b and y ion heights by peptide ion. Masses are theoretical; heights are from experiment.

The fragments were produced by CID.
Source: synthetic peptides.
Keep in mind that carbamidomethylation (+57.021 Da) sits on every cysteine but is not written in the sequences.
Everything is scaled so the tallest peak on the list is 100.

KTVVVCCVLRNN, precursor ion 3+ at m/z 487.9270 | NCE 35
202.11=1 y3^2;230.15=11 b2;247.10=10 y2;258.65=8 y4^2;264.18=1 b5^2;308.18=7 y5^2;329.22=7 b3;344.20=16 b6^2;388.20=23 y6^2;403.20=37 y3
424.21=27 b7^2;428.29=41 b4;468.21=92 y7^2;473.75=81 b8^2;516.29=100 y4;517.75=36 y8^2;527.36=36 b5;530.29=37 b9^2;567.28=5 y9^2;608.34=77 b10^2
615.36=36 y5;616.82=14 y10^2;665.36=60 b11^2;667.34=42 y11^2;687.39=10 b6;775.39=14 y6;847.42=12 b7;946.48=7 b8

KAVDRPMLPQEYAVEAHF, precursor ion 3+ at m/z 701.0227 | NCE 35
285.67=4 b5^2;303.15=10 y2;374.18=10 y3;414.23=4 b4;456.26=10 b8^2;503.22=10 y4;504.79=8 b9^2;568.82=8 b10^2;570.34=4 b5;595.78=25 y10^2
602.29=12 y5;633.34=23 b11^2;652.32=29 y11^2;673.33=19 y6;714.87=10 b12^2;750.39=19 b13^2;766.37=2 y13^2;798.43=2 b7;799.92=15 b14^2;836.39=19 y7
844.42=23 y14^2;864.44=38 b15^2;899.96=60 b16^2;901.93=19 y15^2;911.51=35 b8;951.46=54 y16^2;965.44=15 y8;968.49=23 b17^2;986.98=100 y17^2;1093.49=2 y9
1136.62=2 b10;1190.55=10 y10

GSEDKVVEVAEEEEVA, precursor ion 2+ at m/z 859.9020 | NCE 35
389.13=3 b4;447.21=2 y4;517.23=9 b5;572.28=1 b11^2;576.25=5 y5;616.29=21 b6;636.80=3 b12^2;665.84=3 y12^2;701.32=16 b13^2;705.29=16 y6
715.36=44 b7;723.35=2 y13^2;765.84=100 b14^2;776.33=32 y7;787.88=8 y14^2;815.38=75 b15^2;831.39=4 y15^2;844.40=22 b8;875.40=7 y8;943.47=87 b9
1004.44=23 y9;1014.51=48 b10;1103.51=5 y10;1143.55=21 b11;1202.58=2 y11;1272.60=12 b12;1330.67=2 y12;1401.64=10 b13;1530.68=9 b14

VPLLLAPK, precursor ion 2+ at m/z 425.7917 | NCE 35
147.11=1 y1;197.13=5 b2;244.17=4 y2;310.21=3 b3;315.20=3 y3;327.73=2 y6^2;376.26=100 y7^2;536.38=2 b5;541.37=8 y5;607.42=2 b6
654.45=18 y6;704.47=1 b7;751.51=8 y7

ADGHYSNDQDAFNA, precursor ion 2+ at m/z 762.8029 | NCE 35
351.17=8 y3;373.15=2 b7^2;381.15=4 b4;422.20=4 y4;430.66=5 b8^2;494.69=1 b9^2;537.23=4 y5;544.22=4 b5;552.20=5 b10^2;587.72=11 b11^2
631.25=14 b6;641.26=2 y11^2;661.26=23 b12^2;665.29=7 y6;669.77=20 y12^2;718.28=100 b13^2;727.28=22 y13^2;745.29=63 b7;780.32=4 y7;860.32=7 b8
894.36=3 y8;981.39=3 y9;988.38=18 b9;1103.40=15 b10;1174.44=28 b11;1321.51=42 b12

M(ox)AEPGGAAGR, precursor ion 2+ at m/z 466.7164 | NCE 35
219.08=24 b2;232.14=1 y2;293.16=3 y7^2;303.18=3 y3;348.12=49 b3;357.68=1 y8^2;431.24=2 y5;488.26=2 y6;585.31=100 y7;630.26=2 b7
714.35=10 y8;785.39=1 y9

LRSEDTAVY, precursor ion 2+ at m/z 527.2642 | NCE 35
182.08=35 y1;270.19=2 b2;281.15=11 y2;352.19=1 y3;387.19=8 b7^2;436.73=82 b8^2;453.23=4 y4;486.27=2 b4;601.29=3 b5;702.34=2 b6
773.38=32 b7;784.34=2 y7;872.45=100 b8

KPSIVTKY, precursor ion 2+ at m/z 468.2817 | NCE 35
182.08=39 y1;226.15=28 b2;310.18=17 y2;313.19=2 b3;355.71=3 y6^2;377.74=39 b7^2;404.23=41 y7^2;411.22=21 y3;426.27=14 b4;510.29=18 y4
525.34=41 b5;623.38=8 y5;626.39=92 b6;710.41=31 y6;754.48=75 b7;807.46=100 y7

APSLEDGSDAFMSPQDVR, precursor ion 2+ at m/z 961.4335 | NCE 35
274.19=7 y2;369.21=2 b4;389.21=3 y3;498.26=7 b5;517.27=2 y4;525.76=2 y9^2;583.27=1 y10^2;613.28=16 b6;614.33=77 y5;626.78=1 y11^2
670.30=3 b7;701.36=100 y6;712.81=1 y13^2;757.34=6 b8;777.33=4 y14^2;832.40=54 y7;833.87=25 y15^2;872.36=25 b9;877.39=5 y16^2;925.91=21 y17^2
943.40=48 b10;979.47=47 y8;1050.50=33 y9;1090.47=16 b11;1165.53=19 y10;1221.51=29 b12;1252.56=9 y11;1308.54=20 b13;1309.58=46 y12;1405.59=2 b14
1424.61=24 y13;1533.65=4 b15;1553.65=11 y14;1648.68=15 b16;1666.74=1 y15;1747.75=6 b17;1753.77=5 y16

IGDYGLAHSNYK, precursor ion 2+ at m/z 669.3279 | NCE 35
286.14=13 b3;310.18=8 y2;360.18=1 y6^2;416.72=2 y7^2;424.22=7 y3;445.23=7 y8^2;449.20=5 b4;457.72=7 b9^2;506.22=16 b5;511.25=46 y4
526.76=100 y9^2;584.28=46 y10^2;596.28=2 b11^2;612.79=69 y11^2;619.31=12 b6;648.31=55 y5;690.35=7 b7;719.35=72 y6;827.40=33 b8;832.43=20 y7
889.45=59 y8;914.44=9 b9;1028.48=8 b10;1052.52=13 y9;1167.54=5 y10;1191.54=21 b11;1224.56=5 y11